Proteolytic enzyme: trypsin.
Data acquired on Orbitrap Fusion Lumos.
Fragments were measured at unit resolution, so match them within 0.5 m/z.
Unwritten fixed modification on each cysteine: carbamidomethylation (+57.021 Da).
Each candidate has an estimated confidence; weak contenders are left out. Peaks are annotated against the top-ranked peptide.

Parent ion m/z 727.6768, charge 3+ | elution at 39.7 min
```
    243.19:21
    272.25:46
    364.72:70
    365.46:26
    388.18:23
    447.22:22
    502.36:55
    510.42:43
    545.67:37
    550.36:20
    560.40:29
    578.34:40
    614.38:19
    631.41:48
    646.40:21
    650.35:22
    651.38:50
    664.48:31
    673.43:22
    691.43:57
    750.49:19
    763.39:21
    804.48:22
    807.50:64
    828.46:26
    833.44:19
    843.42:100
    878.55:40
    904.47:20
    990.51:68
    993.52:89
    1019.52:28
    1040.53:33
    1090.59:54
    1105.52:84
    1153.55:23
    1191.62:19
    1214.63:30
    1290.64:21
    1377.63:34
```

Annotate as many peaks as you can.
272.25 -> y2 | 502.36 -> y4 | 631.41 -> y5 | 364.72 -> y6²⁺ | 843.42 -> y7 | 990.51 -> y8 | 1105.52 -> y9 | 1290.64 -> y11 | 1377.63 -> y12 | 904.47 -> y16²⁺ | 243.19 -> b2 | 578.34 -> b5 | 691.43 -> b6 | 804.48 -> b7 | 1191.62 -> b11 | 614.38 -> y5-NH3 | 560.40 -> b5-H2O | 673.43 -> b6-H2O | 550.36 -> a5

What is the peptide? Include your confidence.
IEMGFLLSGQDFDPETEPR
ID confidence: 99%
Also possible: n/a

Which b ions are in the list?
b2, b5, b6, b7 and b11.

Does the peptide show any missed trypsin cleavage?
None were missed.